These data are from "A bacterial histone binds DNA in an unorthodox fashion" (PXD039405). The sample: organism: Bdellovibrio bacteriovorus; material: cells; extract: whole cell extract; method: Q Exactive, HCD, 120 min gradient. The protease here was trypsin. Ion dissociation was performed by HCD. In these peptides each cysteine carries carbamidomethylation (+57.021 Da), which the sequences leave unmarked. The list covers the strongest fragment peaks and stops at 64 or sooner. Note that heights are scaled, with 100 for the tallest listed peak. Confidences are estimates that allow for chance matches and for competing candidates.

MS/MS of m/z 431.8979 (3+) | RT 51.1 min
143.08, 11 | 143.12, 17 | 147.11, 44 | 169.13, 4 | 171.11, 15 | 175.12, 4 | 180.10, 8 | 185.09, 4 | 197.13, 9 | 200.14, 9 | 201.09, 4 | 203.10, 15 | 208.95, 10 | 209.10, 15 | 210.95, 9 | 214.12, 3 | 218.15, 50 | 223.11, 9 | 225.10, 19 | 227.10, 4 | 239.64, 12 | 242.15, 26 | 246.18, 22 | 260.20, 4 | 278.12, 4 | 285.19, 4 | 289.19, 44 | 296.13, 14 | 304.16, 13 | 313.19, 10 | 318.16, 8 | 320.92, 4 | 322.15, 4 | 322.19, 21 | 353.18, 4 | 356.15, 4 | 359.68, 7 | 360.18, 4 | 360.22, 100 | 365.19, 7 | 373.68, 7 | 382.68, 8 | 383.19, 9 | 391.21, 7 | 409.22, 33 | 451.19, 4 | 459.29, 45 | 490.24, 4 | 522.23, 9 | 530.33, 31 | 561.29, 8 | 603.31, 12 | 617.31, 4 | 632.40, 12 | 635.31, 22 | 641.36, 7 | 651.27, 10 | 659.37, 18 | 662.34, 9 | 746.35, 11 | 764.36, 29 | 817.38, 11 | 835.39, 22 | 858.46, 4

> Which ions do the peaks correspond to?
147.11 y1 +K
218.15 y2 +A
289.19 y3 +A
360.22 y4 +A
459.29 y5 +V
530.33 y6 +A
659.37 y7 +E
322.19 b3 +LAH
409.22 b4 +S
635.31 b6 +PE
318.16 b6 2+
764.36 b7 +E
382.68 b7 2+
835.39 b8 +A
200.14 y2-H2O
641.36 y7-H2O
391.21 b4-H2O
617.31 b6-H2O
746.35 b7-H2O
373.68 b7-H2O 2+
817.38 b8-H2O
143.08 int(AA)
143.12 int(AV-CO)
171.11 int(AV)
185.09 int(SP)
201.09 int(EA)
209.10 int(AH)
214.12 int(AAA)
225.10 int(HS)
227.10 int(PE)
242.15 int(AVA)
278.12 int(AHS-H2O)
296.13 int(AHS)
313.19 int(AVAA)
322.15 int(HSP)
356.15 int(PEE)
451.19 int(HSPE)

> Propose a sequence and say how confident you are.
LAHSPEEAVAAAK (high)